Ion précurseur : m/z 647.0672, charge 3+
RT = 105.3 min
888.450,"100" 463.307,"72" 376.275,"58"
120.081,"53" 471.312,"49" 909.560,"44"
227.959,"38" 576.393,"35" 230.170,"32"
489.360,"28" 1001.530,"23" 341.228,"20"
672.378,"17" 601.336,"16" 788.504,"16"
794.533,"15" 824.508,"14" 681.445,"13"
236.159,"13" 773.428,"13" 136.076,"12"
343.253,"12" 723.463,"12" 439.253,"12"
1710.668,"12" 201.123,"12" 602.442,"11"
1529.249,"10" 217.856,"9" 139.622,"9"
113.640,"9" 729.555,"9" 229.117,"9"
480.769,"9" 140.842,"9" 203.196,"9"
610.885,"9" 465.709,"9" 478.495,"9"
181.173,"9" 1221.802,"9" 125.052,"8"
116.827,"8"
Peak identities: 376.275: y1; 489.360: y2; 602.442: y3; 788.504: y5; 343.253: b1; 471.312: b2; 681.445: b4; 794.533: b5; 909.560: b6; 439.253: internal PLLD; 230.170: tag ion
Peptide candidates:
1. [TMT6plex]-IQPLLDLEGELLK[TMT6plex] (99%)
Mods: a TMT 6/10/11-plex tag on the N-terminus and a TMT 6/10/11-plex tag on K13 | Calculated mass: 1938.1807 Da | Share of listed intensity explained: 33% | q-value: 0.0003 | Organism: Drosophila melanogaster | Precursor neutral mass: 1938.180 Da | Residues whose order the peaks leave open: P3-L4, L7-E8, G9-E10

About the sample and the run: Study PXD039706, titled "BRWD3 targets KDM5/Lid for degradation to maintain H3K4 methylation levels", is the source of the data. The sample is from Drosophila melanogaster. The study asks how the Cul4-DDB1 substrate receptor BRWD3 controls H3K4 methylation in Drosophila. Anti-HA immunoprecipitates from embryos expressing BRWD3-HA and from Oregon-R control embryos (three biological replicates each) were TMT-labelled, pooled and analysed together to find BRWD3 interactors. Experimental condition: material: embryos; time: 18-24 h after egg laying; extract: anti-HA immunoprecipitation; mixed conditions: BRWD3-HA IP and Oregon-R control IP, 3 replicates each. Proteolysis: trypsin. Peptides were fragmented with HCD and the spectra were recorded on Orbitrap Fusion.